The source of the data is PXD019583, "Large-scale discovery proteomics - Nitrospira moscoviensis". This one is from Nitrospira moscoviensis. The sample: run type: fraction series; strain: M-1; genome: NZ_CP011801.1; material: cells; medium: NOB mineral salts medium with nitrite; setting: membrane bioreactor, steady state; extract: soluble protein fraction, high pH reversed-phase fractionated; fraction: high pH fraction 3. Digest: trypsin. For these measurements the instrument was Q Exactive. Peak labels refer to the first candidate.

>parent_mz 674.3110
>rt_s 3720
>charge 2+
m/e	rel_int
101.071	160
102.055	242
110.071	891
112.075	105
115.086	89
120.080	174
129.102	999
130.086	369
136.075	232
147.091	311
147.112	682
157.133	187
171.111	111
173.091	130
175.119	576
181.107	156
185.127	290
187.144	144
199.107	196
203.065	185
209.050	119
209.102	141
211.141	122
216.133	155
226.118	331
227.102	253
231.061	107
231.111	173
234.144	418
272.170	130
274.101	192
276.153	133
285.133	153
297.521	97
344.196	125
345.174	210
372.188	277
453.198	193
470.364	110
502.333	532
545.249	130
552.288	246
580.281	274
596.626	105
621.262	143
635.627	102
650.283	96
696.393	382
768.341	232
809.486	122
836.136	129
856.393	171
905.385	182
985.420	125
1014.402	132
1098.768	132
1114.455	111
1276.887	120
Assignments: 101.071 = imm. Q; 102.055 = imm. E; 110.071 = imm. H; 120.080 = imm. F; 129.102 = y(1)-H2O; 130.086 = y(1)-NH3; 147.112 = y(1); 216.133 = y(2)-H2O; 231.111 = a(2); 234.144 = y(2); 344.196 = a(3); 345.174 = y(3)-H2O; 372.188 = b(3); 453.198 = y(7)²⁺; 545.249 = y(9)²⁺; 552.288 = a(5); 580.281 = b(5); 621.262 = y(5); 768.341 = y(6); 856.393 = b(7); 905.385 = y(7); 985.420 = b(8); 1114.455 = b(9)
Assignment: (pyro)-QFIAHFEEESK
Probability correct: 99%
Could also be: nothing close
Modifications: cyclisation to pyroglutamate on the N-terminus
Formula: C62H86N14O20
Calculated monoisotopic mass: 1346.6143 Da
Matched intensity: 51%
Bonds covered: 9 of 10